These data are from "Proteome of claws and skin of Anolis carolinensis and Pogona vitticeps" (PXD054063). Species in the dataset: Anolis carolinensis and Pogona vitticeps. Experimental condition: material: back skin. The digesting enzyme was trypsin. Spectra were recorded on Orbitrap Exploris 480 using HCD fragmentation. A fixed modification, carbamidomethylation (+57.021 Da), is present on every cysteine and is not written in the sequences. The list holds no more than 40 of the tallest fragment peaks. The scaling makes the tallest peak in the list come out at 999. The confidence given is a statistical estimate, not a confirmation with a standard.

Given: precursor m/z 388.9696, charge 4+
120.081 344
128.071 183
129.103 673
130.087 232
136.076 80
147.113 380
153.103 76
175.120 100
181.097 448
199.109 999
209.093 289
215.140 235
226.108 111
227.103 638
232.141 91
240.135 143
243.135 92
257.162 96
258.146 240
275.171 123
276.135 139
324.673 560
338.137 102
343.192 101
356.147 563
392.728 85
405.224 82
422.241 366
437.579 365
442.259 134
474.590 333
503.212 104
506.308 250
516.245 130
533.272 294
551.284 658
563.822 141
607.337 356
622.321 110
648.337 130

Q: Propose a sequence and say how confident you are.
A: LEPSDKVVPRAEGR
Assignment confidence: confident
Other possibilities: nothing close

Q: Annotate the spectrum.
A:
175.120,y1
181.097,y3 2+
215.140,a2
232.141,y2
243.135,b2
343.192,y6 2+
392.728,y7 2+
405.224,y11 3+
437.579,y12 3+
442.259,y8 2+
506.308,y9 2+
563.822,y10 2+
607.337,y11 2+

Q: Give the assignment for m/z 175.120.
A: m/z 175.120: y1, the last residue (R), charge 1+.